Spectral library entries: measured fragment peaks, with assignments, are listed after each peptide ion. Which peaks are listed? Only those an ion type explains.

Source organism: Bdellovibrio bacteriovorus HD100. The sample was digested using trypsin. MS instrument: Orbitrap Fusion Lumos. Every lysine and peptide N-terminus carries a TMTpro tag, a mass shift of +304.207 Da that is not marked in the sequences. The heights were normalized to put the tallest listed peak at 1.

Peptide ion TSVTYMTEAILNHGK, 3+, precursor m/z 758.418
231.0970: 0.07 int(TE)
302.1342: 0.08 int(TEA)
305.2128: 0.11 tag ion
323.2031: 0.33 y3++
371.7108: 0.08 y4-NH3++
380.2241: 0.21 y4++
406.2617: 0.09 b1+
428.2532: 0.09 y5-NH3++
436.7664: 0.15 y5++
451.3189: 0.25 y1+
508.3399: 1.00 y2+
528.8265: 0.06 y7++
592.3605: 0.23 b3+
645.3986: 0.45 y3+
675.3973: 0.17 b4-H2O+
693.4081: 0.51 b4+
742.4143: 0.12 y4-NH3+
752.4168: 0.06 precursor-H2O+++
752.7427: 0.21 precursor-NH3+++
838.4607: 0.12 b5-H2O+
855.4905: 0.08 y5-NH3+
856.4709: 0.56 b5+
872.5234: 0.32 y5+
985.6112: 0.08 y6+
987.5095: 0.32 b6+
1070.5508: 0.09 b7-H2O+
1088.5566: 0.11 b7+
1199.5892: 0.06 b8-H2O+
1217.6012: 0.19 b8+
1286.7382: 0.11 y9+
1288.6353: 0.33 b9+
1401.7242: 0.16 b10+
1514.8053: 0.06 b11+
Reliability: 99%

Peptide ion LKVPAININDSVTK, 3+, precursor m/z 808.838
305.2141: 0.25 tag ion
390.3007: 0.07 a1+
396.2224: 0.07 int(PAIN)
418.2986: 0.22 b1+
425.8038: 0.29 b2++
451.3186: 0.58 y1+
475.3373: 0.91 b3++
523.8625: 0.06 b4++
552.3657: 0.70 y2+
559.3823: 0.79 b5++
615.9248: 0.39 b6++
651.4337: 0.20 y3+
672.9451: 1.00 b7++
729.4883: 0.16 b8++
738.4669: 0.47 y4+
786.5098: 0.09 b9++
787.0105: 0.14 b9++ iso1
803.1641: 0.22 precursor-NH3+++
844.0233: 0.18 b10++
844.5230: 0.27 b10++ iso1
850.5959: 0.24 b2+
853.4899: 0.24 y5+
949.6696: 0.30 b3+
967.5365: 0.49 y6+
1080.6246: 0.09 y7+
1081.6272: 0.10 y7+ iso1
1194.6593: 0.17 y8+
1195.6594: 0.18 y8+ iso1
1230.8418: 0.07 b6+
1307.7500: 0.05 y9+
1457.8370: 0.07 y11-H2O+
1458.8009: 0.07 y11-NH3+
1475.8372: 0.22 y11+
Reliability: 99%